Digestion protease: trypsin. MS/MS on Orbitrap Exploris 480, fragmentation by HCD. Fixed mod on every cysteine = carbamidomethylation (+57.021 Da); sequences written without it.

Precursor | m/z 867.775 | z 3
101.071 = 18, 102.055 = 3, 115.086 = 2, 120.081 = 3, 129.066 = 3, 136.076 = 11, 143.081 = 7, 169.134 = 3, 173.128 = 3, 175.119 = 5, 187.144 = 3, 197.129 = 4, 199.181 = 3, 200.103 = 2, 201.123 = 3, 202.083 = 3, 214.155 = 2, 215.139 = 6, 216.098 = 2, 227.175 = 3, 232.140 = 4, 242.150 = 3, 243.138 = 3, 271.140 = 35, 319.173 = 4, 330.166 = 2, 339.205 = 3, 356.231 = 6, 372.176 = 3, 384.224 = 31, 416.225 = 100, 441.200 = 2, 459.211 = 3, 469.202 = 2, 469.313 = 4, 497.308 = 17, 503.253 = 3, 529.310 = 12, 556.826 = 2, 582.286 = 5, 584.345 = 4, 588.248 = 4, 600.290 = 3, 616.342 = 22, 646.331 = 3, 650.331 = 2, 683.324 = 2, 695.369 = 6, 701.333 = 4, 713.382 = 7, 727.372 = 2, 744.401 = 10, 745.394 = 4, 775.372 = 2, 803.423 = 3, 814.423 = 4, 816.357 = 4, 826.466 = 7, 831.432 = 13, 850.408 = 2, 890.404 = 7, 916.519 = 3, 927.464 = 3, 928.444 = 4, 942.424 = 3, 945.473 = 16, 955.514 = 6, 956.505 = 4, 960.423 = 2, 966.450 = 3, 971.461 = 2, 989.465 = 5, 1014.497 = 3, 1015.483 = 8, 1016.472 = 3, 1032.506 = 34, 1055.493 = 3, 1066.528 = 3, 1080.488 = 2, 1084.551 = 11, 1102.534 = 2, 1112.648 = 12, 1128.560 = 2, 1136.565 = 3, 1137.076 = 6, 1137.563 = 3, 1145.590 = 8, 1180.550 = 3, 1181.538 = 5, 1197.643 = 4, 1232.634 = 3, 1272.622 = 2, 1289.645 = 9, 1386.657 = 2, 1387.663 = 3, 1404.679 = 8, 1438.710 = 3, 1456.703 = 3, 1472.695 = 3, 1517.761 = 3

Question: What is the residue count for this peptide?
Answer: Residues: 25.

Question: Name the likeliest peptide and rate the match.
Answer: AAQIISELEELDGSLSNSQSLPSGR
Conf.: almost certain
Other contenders: nothing close

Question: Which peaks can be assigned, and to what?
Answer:
immonium Q	101.071
immonium E	102.055
a2	115.086
b2	143.081
int. IS-CO	173.128
y1	175.119
int. II-CO	199.181
y4-NH3 2+	200.103
int. IS	201.123
int. SN	202.083
int. QI-CO	214.155
int. SQ	216.098
int. II	227.175
y2	232.140
int. QI	242.150
b3	271.140
y3	319.173
int. ISE	330.166
a4	356.231
int. ELE	372.176
b4	384.224
y4	416.225
int. SELE	459.211
a5	469.313
b5	497.308
y5	529.310
b6	584.345
y6	616.342
b7-H2O	695.369
b7	713.382
y7-NH3	727.372
y7	744.401
b8	826.466
y8	831.432
y9-H2O	927.464
y9-NH3	928.444
y9	945.473
b9	955.514
y10-H2O	1014.497
y10-NH3	1015.483
y10	1032.506
b10	1084.551
y11-NH3	1128.560
y11	1145.590
b11	1197.643
y13-NH3	1272.622
y13	1289.645
y14-H2O	1386.657
y14-H2O 13C	1387.663
y14	1404.679
b14-H2O	1438.710
y15	1517.761